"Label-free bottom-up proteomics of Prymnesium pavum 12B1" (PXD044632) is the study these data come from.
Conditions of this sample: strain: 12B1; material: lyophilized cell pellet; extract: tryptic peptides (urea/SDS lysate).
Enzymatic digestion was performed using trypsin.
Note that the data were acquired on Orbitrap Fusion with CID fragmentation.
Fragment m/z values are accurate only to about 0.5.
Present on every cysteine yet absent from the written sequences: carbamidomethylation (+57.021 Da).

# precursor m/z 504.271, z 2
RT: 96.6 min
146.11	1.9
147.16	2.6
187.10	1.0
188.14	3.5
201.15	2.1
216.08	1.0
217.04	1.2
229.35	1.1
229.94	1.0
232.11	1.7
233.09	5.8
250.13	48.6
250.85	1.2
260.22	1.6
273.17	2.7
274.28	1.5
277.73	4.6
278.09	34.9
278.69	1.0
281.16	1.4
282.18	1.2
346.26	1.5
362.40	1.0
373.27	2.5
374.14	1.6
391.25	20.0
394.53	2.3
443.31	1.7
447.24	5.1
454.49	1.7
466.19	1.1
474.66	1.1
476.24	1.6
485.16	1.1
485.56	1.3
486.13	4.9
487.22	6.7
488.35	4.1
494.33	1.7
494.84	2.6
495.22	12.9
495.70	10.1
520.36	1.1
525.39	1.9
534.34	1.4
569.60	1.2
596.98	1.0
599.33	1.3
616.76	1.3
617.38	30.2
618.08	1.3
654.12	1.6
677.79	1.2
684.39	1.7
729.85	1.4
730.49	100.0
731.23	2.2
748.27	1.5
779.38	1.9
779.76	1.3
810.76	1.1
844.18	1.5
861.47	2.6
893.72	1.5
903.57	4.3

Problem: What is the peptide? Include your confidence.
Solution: NYIEDLLK, very high

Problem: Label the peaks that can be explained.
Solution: {"730.49": "y_6", "250.13": "a_2", "278.09": "b_2", "617.38": "y_5", "391.25": "b_3", "495.22": "prec-H2O²⁺", "447.24": "y_7²⁺", "861.47": "b_7", "147.16": "y_1", "731.23": "b_6-NH3"}

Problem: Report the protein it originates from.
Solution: COP9 signalosome complex subunit 2 (AB1Y20_011105, A0AB34ILM0), residues 363 to 370.